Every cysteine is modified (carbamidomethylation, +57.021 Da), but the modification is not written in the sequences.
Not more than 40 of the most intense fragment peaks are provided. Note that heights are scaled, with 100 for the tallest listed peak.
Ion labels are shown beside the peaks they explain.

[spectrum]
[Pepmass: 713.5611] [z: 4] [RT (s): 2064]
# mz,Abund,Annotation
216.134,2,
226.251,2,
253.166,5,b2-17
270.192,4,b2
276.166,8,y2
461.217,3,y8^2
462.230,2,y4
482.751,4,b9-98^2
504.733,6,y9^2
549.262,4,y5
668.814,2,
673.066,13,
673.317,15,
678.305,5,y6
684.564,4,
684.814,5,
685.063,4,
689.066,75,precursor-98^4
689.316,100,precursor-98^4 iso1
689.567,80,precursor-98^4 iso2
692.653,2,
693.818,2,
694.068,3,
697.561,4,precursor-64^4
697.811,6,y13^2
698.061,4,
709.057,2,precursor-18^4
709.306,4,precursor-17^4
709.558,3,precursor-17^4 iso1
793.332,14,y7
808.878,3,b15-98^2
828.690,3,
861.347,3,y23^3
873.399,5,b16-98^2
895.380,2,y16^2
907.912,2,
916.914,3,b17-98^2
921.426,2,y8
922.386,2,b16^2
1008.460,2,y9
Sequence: IRPAGS(ph)REDM(ox)TFGAEESKDESGETR
Probability correct: 90%
Modified residues: phosphorylation on S6 and oxidation on M10
Theoretical neutral mass: 2850.2127 Da
Mass error: +0.9 ppm
Matched intensity: 85%
Bond coverage: 10 of 24
Measured neutral mass: 2850.215 Da

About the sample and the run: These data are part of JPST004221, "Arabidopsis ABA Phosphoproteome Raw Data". The sample was sourced from Arabidopsis thaliana. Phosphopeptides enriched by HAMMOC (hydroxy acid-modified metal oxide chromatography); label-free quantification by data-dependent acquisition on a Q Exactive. Sample conditions: strain: Col-0; genotype: wild type; material: shoot; treatment: abscisic acid (ABA); dose: 50 µM; time: 90 min; extract: phosphopeptide enrichment (HAMMOC). Digestion protease: trypsin. MS2 spectra: HCD, acquired on Q Exactive.